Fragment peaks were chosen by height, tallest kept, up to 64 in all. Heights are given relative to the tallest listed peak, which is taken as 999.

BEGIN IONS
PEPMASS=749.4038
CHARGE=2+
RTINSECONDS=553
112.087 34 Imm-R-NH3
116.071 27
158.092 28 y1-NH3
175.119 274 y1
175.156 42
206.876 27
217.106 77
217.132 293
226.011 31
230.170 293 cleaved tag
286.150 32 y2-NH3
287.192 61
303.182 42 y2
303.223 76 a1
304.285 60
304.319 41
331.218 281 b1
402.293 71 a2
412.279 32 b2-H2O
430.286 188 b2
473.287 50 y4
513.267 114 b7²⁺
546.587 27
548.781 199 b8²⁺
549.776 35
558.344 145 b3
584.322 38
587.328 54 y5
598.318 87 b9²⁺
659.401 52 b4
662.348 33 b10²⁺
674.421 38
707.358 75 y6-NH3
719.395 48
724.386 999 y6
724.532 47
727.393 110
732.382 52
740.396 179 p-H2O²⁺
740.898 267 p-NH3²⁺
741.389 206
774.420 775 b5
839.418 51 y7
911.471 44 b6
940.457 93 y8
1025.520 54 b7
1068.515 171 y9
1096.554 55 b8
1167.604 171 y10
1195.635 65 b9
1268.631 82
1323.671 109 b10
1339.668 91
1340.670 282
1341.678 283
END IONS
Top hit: [TMT6plex]-TVQTDHNAVQR
Est. probability: 99%
Formula: C59[13C]4H105N20[15N]O21
Bonds covered: 10 of 10
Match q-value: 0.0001
From protein: AP-1 complex subunit gamma (Ap1g1, A0A8I5Y697)
Organism: Rattus norvegicus
Observed mass: 1496.793 Da
Order not shown by the fragments: none

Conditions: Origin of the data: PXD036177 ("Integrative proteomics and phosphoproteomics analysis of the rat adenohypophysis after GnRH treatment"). The sample derives from Rattus norvegicus. Proteolytic enzyme: trypsin. Recorded with HCD fragmentation (instrument: Q Exactive HF).